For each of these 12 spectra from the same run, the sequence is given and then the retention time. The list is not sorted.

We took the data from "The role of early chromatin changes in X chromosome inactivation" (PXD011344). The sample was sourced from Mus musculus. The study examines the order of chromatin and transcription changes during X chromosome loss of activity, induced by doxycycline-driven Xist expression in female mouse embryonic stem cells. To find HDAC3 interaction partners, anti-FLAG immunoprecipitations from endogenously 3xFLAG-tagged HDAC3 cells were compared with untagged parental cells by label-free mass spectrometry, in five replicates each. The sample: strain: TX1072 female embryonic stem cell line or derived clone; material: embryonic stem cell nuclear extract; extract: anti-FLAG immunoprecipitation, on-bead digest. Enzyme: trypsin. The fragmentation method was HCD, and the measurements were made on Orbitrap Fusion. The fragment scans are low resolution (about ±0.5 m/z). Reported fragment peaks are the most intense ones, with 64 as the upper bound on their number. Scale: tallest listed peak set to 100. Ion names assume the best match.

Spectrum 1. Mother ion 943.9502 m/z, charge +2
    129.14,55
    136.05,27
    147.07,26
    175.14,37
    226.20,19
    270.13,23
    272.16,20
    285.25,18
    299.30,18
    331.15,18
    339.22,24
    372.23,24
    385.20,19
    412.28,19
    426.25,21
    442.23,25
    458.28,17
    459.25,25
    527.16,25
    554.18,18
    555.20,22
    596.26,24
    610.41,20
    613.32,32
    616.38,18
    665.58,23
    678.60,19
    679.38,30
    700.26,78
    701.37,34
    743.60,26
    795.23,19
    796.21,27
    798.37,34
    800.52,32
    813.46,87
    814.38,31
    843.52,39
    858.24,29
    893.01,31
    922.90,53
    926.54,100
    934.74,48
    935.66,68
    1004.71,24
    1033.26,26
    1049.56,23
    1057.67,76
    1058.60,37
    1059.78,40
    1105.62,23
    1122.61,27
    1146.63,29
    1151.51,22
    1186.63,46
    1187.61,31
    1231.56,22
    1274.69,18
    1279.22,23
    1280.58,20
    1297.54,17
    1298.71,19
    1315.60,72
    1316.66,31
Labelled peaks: y1 +K at 147.07 | y3 +HQ at 412.28 | y5 +SN at 613.32 | y6 +S at 700.26 | y7 +L at 813.46 | y8 +I at 926.54 | y9 +M at 1057.67 | y10 +E at 1186.63 | y11 +E at 1315.60 | y13++ +GL at 743.60 | y14++ +N at 800.52 | y15++ +D at 858.24 | b5 at 459.25 | b12 at 1274.69 | y1-H2O at 129.14 | y5-NH3 at 596.26 | b3-H2O at 270.13 | b4-NH3 at 385.20 | b5-NH3 at 442.23 | b6-NH3 at 555.20 | parent-H2O++ at 934.74 | y7 M+1 at 814.38 | y9 M+1 at 1058.60 | y11 M+1 at 1316.66
Rank 1: ATDNGLEEMILSSNHQK (prob. 99%)
RT: 47.9 min

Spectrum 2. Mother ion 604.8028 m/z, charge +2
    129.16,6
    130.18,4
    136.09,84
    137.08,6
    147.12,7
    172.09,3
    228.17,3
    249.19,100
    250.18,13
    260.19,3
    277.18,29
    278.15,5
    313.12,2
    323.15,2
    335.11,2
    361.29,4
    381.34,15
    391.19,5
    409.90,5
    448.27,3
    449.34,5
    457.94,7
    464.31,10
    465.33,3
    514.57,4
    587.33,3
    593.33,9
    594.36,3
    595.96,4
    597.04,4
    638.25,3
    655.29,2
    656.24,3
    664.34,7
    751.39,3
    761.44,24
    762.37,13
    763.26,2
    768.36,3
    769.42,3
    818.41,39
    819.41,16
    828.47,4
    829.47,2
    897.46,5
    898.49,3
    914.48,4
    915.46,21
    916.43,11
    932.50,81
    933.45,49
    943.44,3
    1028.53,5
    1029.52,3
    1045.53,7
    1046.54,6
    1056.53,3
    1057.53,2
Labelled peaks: y1 +K at 147.12 | y2 +I at 260.19 | y3 +T at 361.29 | y4 +C at 464.31 | y5 +E at 593.33 | y6 +A at 664.34 | y7 +P at 761.44 | y7++ at 381.34 | y8 +G at 818.41 | y8++ at 409.90 | y9 +N at 932.50 | b2 +YL at 277.18 | b3 +N at 391.19 | b4 +G at 448.27 | y1-H2O at 129.16 | y9-H2O at 914.48 | y9-NH3 at 915.46 | y10-NH3 at 1028.53 | a2 at 249.19 | parent-H2O++ at 595.96 | y4 M+1 at 465.33 | y5 M+1 at 594.36 | y7 M+1 at 762.37 | y8 M+1 at 819.41 | y9-NH3 M+1 at 916.43 | y9 M+1 at 933.45 | y10-NH3 M+1 at 1029.52
Rank 1: YLNGPAECTIK (prob. 99%)
RT: 30.2 min

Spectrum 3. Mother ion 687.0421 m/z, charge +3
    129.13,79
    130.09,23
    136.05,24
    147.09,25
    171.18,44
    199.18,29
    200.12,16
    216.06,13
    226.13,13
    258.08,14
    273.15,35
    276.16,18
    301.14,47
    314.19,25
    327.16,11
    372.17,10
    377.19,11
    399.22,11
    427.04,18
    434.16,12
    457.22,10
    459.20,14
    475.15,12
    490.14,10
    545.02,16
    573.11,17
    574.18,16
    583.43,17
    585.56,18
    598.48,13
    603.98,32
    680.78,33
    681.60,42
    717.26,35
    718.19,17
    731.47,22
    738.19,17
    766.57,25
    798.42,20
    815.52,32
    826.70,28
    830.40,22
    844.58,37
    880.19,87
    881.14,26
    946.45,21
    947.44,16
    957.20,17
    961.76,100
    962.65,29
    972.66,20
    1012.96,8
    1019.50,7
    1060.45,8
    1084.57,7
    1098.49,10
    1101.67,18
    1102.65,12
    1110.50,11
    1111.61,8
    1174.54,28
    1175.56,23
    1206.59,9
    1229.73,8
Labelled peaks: y1 +K at 147.09 | y2 +E at 276.16 | y3 +T at 377.19 | y6 +LQL at 731.47 | y7 +L at 844.58 | y8 +K at 972.66 | y9 +E at 1101.67 | y10 +K at 1229.73 | y15++ at 880.19 | y16++ +Y at 961.76 | b2 +HY at 301.14 | b3 +A at 372.17 | b4 +S at 459.20 | b6 +EE at 717.26 | b7 +I at 830.40 | b16++ at 957.20 | y1-H2O at 129.13 | y9-NH3 at 1084.57 | a2 at 273.15 | immonium Y at 136.05 | b6 M+1 at 718.19 | y9 M+1 at 1102.65
Rank 1: HYASEEIKEKLLQLTEK (prob. 99%)
RT: 45.9 min

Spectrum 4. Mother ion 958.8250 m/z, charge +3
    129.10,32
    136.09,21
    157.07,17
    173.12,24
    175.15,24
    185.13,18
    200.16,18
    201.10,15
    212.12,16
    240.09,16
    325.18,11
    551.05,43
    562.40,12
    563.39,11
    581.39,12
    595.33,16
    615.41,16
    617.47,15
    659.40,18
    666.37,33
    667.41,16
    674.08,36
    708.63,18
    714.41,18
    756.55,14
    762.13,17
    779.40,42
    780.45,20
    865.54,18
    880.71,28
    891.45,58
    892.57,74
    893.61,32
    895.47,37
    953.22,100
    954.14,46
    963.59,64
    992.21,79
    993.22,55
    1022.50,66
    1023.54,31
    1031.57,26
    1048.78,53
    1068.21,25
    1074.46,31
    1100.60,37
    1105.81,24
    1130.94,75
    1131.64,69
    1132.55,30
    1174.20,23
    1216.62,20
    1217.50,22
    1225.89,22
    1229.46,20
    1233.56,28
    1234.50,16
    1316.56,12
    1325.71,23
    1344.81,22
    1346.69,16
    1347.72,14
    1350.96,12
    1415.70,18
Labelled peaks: y1 +R at 175.15 | y3++ +VA at 173.12 | y5 +SY at 595.33 | y6 +A at 666.37 | y7 +I at 779.40 | y8 +L at 892.57 | y9 +A at 963.59 | y10 +H at 1100.60 | y10++ at 551.05 | y11++ +E at 615.41 | y12 +D at 1344.81 | y13 +A at 1415.70 | y13++ at 708.63 | b7 at 891.45 | b8 +M at 1022.50 | b10 +PN at 1233.56 | b10++ at 617.47 | b11 +L at 1346.69 | b11++ at 674.08 | b17++ at 992.21 | b18++ +L at 1048.78 | y1-H2O at 157.07 | b10-NH3 at 1216.62 | b20-H2O++ at 1131.64 | a1 at 129.10 | b24++ or y24-H2O++ at 1350.96 | parent-H2O+++ at 953.22 | immonium Y at 136.09 | y6 M+1 at 667.41 | y7 M+1 at 780.45 | y8 M+1 at 893.61 | b8 M+1 at 1023.54 | b10 M+1 at 1234.50 | b11 M+1 at 1347.72
Rank 1: RLQYSQDMPNLLADEHALIASYVAR (prob. 99%)
RT: 80.2 min

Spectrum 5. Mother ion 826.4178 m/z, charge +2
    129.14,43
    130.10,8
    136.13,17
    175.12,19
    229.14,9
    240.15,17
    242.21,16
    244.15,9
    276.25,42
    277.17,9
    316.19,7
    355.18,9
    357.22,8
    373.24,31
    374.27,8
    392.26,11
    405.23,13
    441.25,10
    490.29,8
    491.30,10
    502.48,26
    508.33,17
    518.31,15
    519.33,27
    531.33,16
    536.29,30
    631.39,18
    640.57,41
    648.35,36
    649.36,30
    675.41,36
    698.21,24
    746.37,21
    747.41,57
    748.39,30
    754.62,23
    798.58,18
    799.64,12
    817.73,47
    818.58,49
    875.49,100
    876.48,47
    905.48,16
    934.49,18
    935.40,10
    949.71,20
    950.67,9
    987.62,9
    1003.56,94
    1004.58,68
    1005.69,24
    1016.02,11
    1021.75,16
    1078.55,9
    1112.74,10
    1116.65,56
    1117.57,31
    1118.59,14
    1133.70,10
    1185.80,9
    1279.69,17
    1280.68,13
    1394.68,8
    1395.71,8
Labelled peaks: y1 +R at 175.12 | y2 +T at 276.25 | y3 +E at 405.23 | y4 +N at 519.33 | y5 +E at 648.35 | y6 +V at 747.41 | y7 +Q at 875.49 | y8 +K at 1003.56 | y8++ at 502.48 | y9 +L at 1116.65 | y10 +Y at 1279.69 | y10++ at 640.57 | y11 +D at 1394.68 | y12++ +L at 754.62 | b4 at 373.24 | b5 +Y at 536.29 | b6 +L at 649.36 | b8 +KQ at 905.48 | b10 +VE at 1133.70 | b3-H2O at 240.15 | b4-H2O at 355.18 | b5-H2O at 518.31 | b6-H2O at 631.39 | b9-NH3 at 987.62 | a5 at 508.33 | parent-H2O++ at 817.73 | immonium Y at 136.13 | b4 M+1 at 374.27 | y6 M+1 at 748.39 | y7 M+1 at 876.48 | y9 M+1 at 1117.57 | y10 M+1 at 1280.68 | y11 M+1 at 1395.71
Rank 1: GSLDYLKQVENETR (prob. 99%)
RT: 46.1 min

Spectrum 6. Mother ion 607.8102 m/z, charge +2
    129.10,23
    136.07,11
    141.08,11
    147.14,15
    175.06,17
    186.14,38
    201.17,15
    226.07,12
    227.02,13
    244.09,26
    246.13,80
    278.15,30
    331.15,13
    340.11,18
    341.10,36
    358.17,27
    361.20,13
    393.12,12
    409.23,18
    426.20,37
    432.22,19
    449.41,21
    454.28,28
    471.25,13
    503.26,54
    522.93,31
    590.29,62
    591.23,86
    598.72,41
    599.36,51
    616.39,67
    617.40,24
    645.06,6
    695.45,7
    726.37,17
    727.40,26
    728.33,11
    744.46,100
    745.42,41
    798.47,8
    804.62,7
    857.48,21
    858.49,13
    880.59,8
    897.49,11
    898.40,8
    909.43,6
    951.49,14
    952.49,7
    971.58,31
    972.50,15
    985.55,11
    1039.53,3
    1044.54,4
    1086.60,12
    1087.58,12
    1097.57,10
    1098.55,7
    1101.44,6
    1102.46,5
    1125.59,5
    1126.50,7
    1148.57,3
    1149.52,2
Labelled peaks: y1 +R at 175.06 | y2 +A at 246.13 | y3 +D at 361.20 | y4 +A at 432.22 | y5 +A at 503.26 | y6 +L at 616.39 | y7 +Q at 744.46 | y8 +I at 857.48 | y9 +N at 971.58 | y10 +D at 1086.60 | b2 +QD at 244.09 | b3 +N at 358.17 | b4 +I at 471.25 | y7-H2O at 726.37 | y7-NH3 at 727.40 | b2-H2O at 226.07 | b2-NH3 at 227.02 | b3-H2O at 340.11 | b3-NH3 at 341.10 | b4-NH3 at 454.28 | b6-NH3 at 695.45 | b9-H2O at 951.49 | parent-H2O++ at 598.72 | y6 M+1 at 617.40 | y7-NH3 M+1 at 728.33 | y7 M+1 at 745.42 | y8 M+1 at 858.49 | y9 M+1 at 972.50
Rank 1: QDNIQLAADAR (prob. 99%)
RT: 23.8 min

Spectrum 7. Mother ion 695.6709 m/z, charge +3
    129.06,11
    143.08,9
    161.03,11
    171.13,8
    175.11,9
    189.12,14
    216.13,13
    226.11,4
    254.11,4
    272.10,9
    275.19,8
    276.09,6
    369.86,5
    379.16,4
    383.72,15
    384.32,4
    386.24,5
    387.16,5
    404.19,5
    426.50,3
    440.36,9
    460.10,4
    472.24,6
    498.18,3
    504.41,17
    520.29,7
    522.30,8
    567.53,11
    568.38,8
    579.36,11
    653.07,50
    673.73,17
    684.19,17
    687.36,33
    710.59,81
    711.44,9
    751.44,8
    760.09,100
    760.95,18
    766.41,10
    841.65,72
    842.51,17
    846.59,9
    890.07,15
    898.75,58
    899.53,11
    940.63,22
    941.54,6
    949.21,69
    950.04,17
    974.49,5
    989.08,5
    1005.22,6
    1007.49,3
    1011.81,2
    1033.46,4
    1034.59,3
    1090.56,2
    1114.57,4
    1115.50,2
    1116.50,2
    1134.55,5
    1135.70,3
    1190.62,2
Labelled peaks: y1 +R at 175.11 | y4 +PSY at 522.30 | y9++ at 579.36 | y10++ +F at 653.07 | y11++ +D at 710.59 | y12++ +V at 760.09 | y13++ +Y at 841.65 | y14++ +N at 898.75 | y15++ +T at 949.21 | b2 +ST at 189.12 | b4 +TN at 404.19 | b2-H2O at 171.13 | b3-H2O at 272.10 | b4-H2O at 386.24 | b4-NH3 at 387.16 | a2 at 161.03
Rank 1: STTNYVDFYSTKRPSYR (prob. 99%)
RT: 27.5 min

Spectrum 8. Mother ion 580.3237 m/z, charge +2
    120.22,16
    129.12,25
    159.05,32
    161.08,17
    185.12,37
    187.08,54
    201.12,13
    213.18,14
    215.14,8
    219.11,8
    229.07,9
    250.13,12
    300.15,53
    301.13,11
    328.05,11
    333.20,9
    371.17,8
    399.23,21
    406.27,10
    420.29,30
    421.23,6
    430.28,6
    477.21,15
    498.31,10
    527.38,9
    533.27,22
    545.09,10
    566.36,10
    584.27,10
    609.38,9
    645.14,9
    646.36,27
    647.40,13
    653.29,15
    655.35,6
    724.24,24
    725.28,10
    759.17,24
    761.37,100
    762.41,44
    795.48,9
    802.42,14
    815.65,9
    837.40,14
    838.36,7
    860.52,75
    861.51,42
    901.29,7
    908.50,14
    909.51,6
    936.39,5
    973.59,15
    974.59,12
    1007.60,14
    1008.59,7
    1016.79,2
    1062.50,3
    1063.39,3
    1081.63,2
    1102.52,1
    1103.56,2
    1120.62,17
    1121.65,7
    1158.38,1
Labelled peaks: y2 +CK at 250.13 | y4 +GI at 420.29 | y5 +I at 533.27 | y6 +I at 646.36 | y7 +D at 761.37 | y8 +V at 860.52 | y9 +L at 973.59 | b2 +DA at 187.08 | b3 +L at 300.15 | b4 +V at 399.23 | y1-H2O at 129.12 | b6-H2O at 609.38 | a2 at 159.05 | a4 at 371.17 | y4 M+1 at 421.23 | y6 M+1 at 647.40 | y7 M+1 at 762.41 | y8 M+1 at 861.51
Rank 1: DALVDIIGICK (prob. 99%)
RT: 94.5 min

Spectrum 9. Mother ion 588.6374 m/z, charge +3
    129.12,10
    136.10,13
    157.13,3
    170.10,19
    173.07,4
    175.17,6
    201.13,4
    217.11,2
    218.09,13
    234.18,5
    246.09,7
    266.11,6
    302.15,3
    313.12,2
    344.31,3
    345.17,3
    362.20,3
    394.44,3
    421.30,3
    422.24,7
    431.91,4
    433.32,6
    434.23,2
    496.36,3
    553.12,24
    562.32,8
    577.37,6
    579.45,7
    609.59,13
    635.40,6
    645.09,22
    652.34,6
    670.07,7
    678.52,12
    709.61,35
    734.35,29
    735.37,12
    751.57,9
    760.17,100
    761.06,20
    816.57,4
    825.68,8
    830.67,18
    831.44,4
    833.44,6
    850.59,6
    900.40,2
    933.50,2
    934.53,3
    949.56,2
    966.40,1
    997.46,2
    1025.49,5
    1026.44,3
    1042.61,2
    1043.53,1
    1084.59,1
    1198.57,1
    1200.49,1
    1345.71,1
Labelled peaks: y1 +R at 175.17 | y7++ at 431.91 | y8++ +E at 496.36 | y9++ +L at 553.12 | y10++ +L at 609.59 | y11++ +A at 645.09 | y12++ +E at 709.61 | y13++ +T at 760.17 | y14++ +M at 825.68 | b2 +NM at 246.09 | y1-H2O at 157.13 | y2-H2O at 313.12 | y14-H2O++ at 816.57 | a2 at 218.09
Rank 1: NMTEALLELHGHSRR (prob. 99%)
RT: 15.7 min

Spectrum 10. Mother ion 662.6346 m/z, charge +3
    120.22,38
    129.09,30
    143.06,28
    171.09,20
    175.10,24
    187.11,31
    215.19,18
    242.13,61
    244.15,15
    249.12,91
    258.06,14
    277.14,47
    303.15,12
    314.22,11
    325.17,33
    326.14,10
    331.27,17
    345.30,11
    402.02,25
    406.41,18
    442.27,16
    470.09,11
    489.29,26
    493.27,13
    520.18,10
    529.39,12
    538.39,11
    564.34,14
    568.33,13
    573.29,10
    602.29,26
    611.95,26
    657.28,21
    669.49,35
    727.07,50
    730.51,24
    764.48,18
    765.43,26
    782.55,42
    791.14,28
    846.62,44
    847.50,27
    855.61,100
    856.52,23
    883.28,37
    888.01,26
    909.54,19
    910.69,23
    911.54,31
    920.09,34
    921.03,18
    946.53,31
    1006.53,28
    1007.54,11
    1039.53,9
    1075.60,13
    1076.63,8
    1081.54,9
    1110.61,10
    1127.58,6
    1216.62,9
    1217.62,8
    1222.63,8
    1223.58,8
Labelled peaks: y1 +R at 175.10 | y2 +Q at 303.15 | y3 +W at 489.29 | y4 +L at 602.29 | y5 +K at 730.51 | y7 +SE at 946.53 | y8 +E at 1075.60 | y8++ at 538.39 | y9 +F at 1222.63 | y9++ at 611.95 | y10++ +D at 669.49 | y11++ +D at 727.07 | y12++ +Q at 791.14 | y13++ +E at 855.61 | y14++ +E at 920.09 | b2 +FE at 277.14 | b5++ +EQD at 325.17 | b9 at 1127.58 | b9++ at 564.34 | y8-H2O++ at 529.39 | a2 at 249.12 | immonium F at 120.22 | y8 M+1 at 1076.63
Rank 1: FEEQDDFESEKLWQR (prob. 99%)
RT: 50.0 min

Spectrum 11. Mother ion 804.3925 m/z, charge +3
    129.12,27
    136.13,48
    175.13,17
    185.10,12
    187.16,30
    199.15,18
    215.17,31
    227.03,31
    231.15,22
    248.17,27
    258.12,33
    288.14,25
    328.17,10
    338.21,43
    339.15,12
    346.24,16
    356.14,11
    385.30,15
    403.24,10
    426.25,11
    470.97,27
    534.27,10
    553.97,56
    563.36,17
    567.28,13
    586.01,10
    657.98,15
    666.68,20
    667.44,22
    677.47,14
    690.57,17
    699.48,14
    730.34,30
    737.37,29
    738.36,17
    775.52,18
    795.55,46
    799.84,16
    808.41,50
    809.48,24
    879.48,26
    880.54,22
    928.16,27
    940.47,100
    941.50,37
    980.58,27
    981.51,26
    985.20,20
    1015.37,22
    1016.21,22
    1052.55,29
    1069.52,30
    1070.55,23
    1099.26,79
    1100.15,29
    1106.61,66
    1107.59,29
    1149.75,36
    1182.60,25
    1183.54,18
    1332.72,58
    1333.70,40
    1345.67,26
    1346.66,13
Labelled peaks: y1 +R at 175.13 | y2 +Y at 338.21 | y3++ +D at 227.03 | y4 +N at 567.28 | y5 +Y at 730.34 | y7 +PL at 940.47 | y7++ at 470.97 | y8 +E at 1069.52 | y9 +L at 1182.60 | y10 +Y at 1345.67 | y11++ +K at 737.37 | y14++ +DCY at 928.16 | y18++ at 1099.26 | y19++ +T at 1149.75 | b2 +LT at 215.17 | b8 at 775.52 | y8-NH3 at 1052.55 | b5-H2O at 426.25 | a2 at 187.16 | immonium Y at 136.13 | y7 M+1 at 941.50 | y9 M+1 at 1183.54 | y10 M+1 at 1346.66
Rank 1: LTGTAIDCYKYLEPLYNDYR (prob. 99%)
RT: 84.8 min

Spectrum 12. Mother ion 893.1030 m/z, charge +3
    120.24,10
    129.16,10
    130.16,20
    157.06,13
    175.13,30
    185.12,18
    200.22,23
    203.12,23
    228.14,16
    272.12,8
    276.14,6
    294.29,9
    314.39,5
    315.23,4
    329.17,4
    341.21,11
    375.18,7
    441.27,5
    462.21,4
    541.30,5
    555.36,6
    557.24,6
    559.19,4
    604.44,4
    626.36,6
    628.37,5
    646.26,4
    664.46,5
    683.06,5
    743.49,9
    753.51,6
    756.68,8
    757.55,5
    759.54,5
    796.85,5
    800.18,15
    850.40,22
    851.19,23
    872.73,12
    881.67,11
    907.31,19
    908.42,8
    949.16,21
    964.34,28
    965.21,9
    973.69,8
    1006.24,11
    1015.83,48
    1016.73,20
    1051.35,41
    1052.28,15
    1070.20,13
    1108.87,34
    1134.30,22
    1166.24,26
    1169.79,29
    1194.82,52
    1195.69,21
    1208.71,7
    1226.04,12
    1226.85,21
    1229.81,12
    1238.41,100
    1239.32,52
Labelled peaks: y2 +FK at 294.29 | y3 +F at 441.27 | y4 +N at 555.36 | y5 +A at 626.36 | y11 at 1208.71 | y12++ +R at 683.06 | y13++ +F at 756.68 | y14++ +S at 800.18 | y15++ +T at 850.40 | y16++ +L at 907.31 | y17++ +N at 964.34 | y18++ +C at 1015.83 | y19++ +A at 1051.35 | y20++ +D at 1108.87 | y21++ +D at 1166.24 | y22++ +G at 1194.82 | y22+++ at 796.85 | y23++ +S at 1238.41 | b2 +TT at 203.12 | b5 +SGD at 462.21 | y1-H2O at 129.16 | y1-NH3 at 130.16 | y2-H2O at 276.14 | b2-H2O at 185.12 | b3-H2O at 272.12 | b4-H2O at 329.17 | b6-H2O at 559.19 | a2 at 175.13 | immonium F at 120.24
Rank 1: TTSGDDACNLTSFRPATLTVANFFK (prob. 99%)
RT: 90.6 min